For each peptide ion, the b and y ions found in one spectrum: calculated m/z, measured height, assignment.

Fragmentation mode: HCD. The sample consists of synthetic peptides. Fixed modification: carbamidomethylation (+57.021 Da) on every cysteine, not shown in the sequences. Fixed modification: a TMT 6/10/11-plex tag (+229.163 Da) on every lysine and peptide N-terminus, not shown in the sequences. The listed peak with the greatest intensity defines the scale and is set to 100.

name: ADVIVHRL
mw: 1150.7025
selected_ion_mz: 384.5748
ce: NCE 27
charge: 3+
moz: [213.135, 262.669, 288.203, 301.207, 319.211, 368.745, 416.234, 425.262, 426.259, 515.303, 524.330, 628.387, 637.414, 727.455]
intensity: [11, 15, 6, 2, 4, 2, 65, 62, 12, 100, 85, 29, 8, 2]
assignment: ["y3²⁺", "y4²⁺", "y2", "b1", "y5²⁺", "y6²⁺", "b2", "y3", "y7²⁺", "b3", "y4", "b4", "y5", "b5"]

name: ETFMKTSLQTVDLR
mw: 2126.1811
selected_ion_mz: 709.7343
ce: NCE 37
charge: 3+
moz: [175.119, 288.203, 359.213, 403.230, 460.260, 548.317, 598.841, 603.346, 607.329, 642.357, 698.899, 731.405, 738.369, 760.937, 762.928, 813.452, 834.471, 844.489, 862.987, 884.995, 920.500, 931.521, 977.042, 1032.568]
intensity: [17, 100, 8, 1, 4, 6, 4, 2, 4, 10, 8, 2, 3, 1, 11, 7, 1, 1, 2, 4, 33, 2, 3, 3]
assignment: ["y1", "y2", "b1", "y3", "b2", "b5²⁺", "b6²⁺", "y5", "b3", "b7²⁺", "b8²⁺", "y6", "b4", "y11²⁺", "b9²⁺", "b10²⁺", "y12²⁺", "y7", "b11²⁺", "y13²⁺", "b12²⁺", "y8", "b13²⁺", "y9"]

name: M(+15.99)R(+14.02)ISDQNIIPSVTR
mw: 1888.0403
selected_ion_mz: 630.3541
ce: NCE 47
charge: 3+
moz: [175.119, 276.167, 280.164, 375.235, 431.736, 450.269, 462.267, 495.766, 552.787, 559.320, 672.404, 756.928, 785.488, 899.531, 1027.589, 1142.616, 1229.648, 1342.733]
intensity: [70, 11, 7, 8, 9, 4, 19, 4, 12, 100, 19, 3, 7, 5, 11, 2, 4, 2]
assignment: ["y1", "y2", "y5²⁺", "y3", "b5²⁺", "y8²⁺", "y4", "b6²⁺", "b7²⁺", "y5", "y6", "y13²⁺", "y7", "y8", "y9", "y10", "y11", "y12"]

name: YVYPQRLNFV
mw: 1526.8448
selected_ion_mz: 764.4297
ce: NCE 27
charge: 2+
moz: [265.155, 379.198, 393.234, 492.302, 518.792, 575.335, 632.356, 648.383, 655.365, 705.890, 873.494, 880.477, 1036.557, 1135.626]
intensity: [14, 4, 91, 81, 24, 9, 29, 8, 100, 49, 57, 10, 42, 37]
assignment: ["y2", "y3", "b1", "b2", "b6²⁺", "b7²⁺", "b8²⁺", "y5", "b3", "b9²⁺", "y7", "b5", "y8", "y9"]

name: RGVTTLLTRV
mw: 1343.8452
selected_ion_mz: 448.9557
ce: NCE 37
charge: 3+
moz: [118.086, 193.639, 222.150, 244.663, 271.684, 274.187, 301.205, 322.208, 351.729, 372.732, 375.235, 386.271, 429.274, 485.816, 488.319, 536.340, 542.361, 601.403, 643.409, 702.451, 744.457, 803.499, 857.541, 902.567, 959.588, 970.625]
intensity: [8, 15, 18, 2, 5, 7, 5, 11, 2, 32, 40, 2, 100, 59, 89, 28, 3, 49, 4, 32, 10, 14, 12, 3, 4, 3]
assignment: ["y1", "b1²⁺", "b2²⁺", "y4²⁺", "b3²⁺", "y2", "y5²⁺", "b4²⁺", "y6²⁺", "b5²⁺", "y3", "b1", "b6²⁺", "b7²⁺", "y4", "b8²⁺", "b3", "y5", "b4", "y6", "b5", "y7", "b6", "y8", "y9", "b7"]

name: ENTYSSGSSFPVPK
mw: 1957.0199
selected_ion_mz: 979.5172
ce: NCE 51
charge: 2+
moz: [359.213, 376.276, 473.256, 473.328, 574.303, 737.367, 824.399, 911.431, 968.452, 1055.484, 1142.516]
intensity: [78, 66, 62, 100, 59, 28, 15, 10, 6, 6, 3]
assignment: ["b1", "y1", "b2", "y2", "b3", "b4", "b5", "b6", "b7", "b8", "b9"]

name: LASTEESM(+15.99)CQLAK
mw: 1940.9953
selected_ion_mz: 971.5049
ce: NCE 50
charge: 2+
moz: [343.254, 376.276, 414.291, 447.313, 501.323, 560.397, 602.371, 606.302, 688.456, 731.414, 860.456, 947.488]
intensity: [100, 37, 61, 24, 40, 8, 18, 12, 2, 24, 13, 6]
assignment: ["b1", "y1", "b2", "y2", "b3", "y3", "b4", "y8²⁺", "y4", "b5", "b6", "b7"]

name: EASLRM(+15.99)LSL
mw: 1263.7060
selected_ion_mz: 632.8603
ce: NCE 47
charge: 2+
moz: [132.102, 219.134, 332.218, 359.213, 393.737, 430.250, 517.282, 523.797, 630.366, 933.503, 1046.587]
intensity: [12, 20, 9, 39, 30, 34, 100, 4, 41, 11, 13]
assignment: ["y1", "y2", "y3", "b1", "b5²⁺", "b2", "b3", "b7²⁺", "b4", "b6", "b7"]